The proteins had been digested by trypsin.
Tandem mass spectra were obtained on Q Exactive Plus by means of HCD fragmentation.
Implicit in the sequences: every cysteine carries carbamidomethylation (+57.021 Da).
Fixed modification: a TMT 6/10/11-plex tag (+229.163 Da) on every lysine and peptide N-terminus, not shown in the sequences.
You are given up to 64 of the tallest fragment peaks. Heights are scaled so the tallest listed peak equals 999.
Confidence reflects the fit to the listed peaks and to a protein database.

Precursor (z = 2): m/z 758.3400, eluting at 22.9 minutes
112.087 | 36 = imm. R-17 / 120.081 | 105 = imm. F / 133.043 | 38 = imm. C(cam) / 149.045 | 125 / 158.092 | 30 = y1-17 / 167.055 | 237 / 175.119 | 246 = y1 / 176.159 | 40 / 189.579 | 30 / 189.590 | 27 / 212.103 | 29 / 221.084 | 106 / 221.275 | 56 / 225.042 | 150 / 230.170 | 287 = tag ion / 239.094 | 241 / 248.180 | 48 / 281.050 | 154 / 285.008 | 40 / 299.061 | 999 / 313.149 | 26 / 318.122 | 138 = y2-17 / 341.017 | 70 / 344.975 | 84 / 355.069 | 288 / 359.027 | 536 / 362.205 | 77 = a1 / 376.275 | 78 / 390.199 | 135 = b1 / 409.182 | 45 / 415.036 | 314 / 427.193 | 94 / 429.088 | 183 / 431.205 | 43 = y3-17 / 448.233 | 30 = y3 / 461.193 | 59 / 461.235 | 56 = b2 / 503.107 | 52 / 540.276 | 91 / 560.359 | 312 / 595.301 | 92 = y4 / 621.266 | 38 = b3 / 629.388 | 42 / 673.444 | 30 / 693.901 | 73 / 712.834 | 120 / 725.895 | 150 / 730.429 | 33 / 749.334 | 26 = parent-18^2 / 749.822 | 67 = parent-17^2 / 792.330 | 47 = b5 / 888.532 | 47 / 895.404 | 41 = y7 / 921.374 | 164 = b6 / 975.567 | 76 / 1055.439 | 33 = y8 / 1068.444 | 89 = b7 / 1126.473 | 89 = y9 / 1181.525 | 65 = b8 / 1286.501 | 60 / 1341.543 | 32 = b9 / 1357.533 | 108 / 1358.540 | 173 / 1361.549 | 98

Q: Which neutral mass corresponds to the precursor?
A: Computed: 1514.665 Da. Method: (m/z − 1.00728) × 2.

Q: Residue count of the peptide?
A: A total of 10 residues.

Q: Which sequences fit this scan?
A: CACGNEFLCR
Match confidence: very strong
Lower-ranked matches: n/a

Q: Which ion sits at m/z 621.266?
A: m/z 621.266 is labelled b3, which refers to the first 3 residues (CAC), charge 1+.

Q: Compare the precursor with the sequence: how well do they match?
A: Error +1.5 ppm vs. calculated m/z 758.3388.

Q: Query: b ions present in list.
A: b1, b2, b3, b5, b6, b7, b8 and b9.